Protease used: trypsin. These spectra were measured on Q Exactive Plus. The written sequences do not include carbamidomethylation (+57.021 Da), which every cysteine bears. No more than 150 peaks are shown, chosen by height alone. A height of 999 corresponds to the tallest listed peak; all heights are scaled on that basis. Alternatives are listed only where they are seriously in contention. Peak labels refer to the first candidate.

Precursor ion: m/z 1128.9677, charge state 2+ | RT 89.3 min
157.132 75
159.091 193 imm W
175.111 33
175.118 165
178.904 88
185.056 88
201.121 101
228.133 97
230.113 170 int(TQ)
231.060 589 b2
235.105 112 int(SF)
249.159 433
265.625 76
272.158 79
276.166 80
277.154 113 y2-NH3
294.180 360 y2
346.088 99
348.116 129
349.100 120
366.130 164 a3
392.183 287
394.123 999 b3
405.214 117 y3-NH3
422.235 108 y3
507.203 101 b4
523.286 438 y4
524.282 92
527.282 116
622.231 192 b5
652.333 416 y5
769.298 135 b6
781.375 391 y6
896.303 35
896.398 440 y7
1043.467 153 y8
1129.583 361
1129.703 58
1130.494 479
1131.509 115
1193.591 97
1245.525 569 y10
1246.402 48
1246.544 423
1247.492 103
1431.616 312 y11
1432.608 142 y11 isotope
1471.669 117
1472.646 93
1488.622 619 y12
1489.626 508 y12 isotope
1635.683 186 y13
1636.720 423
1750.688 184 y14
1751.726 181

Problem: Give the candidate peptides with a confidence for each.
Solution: N[Deamidated]DYIDFGWDSFDEETQFK
How sure: 0.98
Not ruled out: none